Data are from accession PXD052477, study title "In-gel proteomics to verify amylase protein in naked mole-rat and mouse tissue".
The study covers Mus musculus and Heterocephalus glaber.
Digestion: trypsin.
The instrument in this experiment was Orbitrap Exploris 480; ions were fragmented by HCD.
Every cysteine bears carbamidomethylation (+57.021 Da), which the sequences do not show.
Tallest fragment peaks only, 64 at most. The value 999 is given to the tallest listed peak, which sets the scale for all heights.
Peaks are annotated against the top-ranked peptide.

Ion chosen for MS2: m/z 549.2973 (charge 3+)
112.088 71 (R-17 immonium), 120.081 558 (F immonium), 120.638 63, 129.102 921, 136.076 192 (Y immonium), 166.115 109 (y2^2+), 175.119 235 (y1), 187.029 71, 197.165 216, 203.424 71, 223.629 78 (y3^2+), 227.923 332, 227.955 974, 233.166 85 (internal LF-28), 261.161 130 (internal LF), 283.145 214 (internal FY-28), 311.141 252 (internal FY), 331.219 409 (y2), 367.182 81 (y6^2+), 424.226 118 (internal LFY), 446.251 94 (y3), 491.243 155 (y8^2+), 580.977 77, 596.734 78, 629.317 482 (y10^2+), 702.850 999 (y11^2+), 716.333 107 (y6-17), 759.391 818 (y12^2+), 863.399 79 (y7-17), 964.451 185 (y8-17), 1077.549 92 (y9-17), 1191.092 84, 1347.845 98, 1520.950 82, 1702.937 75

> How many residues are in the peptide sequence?
The peptide has 13 residues.

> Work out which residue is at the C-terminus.
Residue: arginine (R).

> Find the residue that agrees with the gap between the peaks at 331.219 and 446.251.
Difference 115.032, in line with aspartate (D) (residue mass 115.027).

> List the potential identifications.
KLFYLTFATDDRR 0.99

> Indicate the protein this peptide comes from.
Enoyl-CoA hydratase, mitochondrial (ECHS1, A0A0P6IX54, Heterocephalus glaber), residues 261 to 273 (not unique: other genes encoding it, 1).

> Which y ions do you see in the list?
y1, y2, y3, y6, y8, y10, y11 and y12.

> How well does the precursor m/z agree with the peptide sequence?
Compared with the calculated m/z (549.2947), the error amounts to +4.7 ppm.

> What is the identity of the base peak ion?
m/z 702.850 is identified as y11^2+, representing the last 11 residues (FYLTFATDDRR), charge 2+.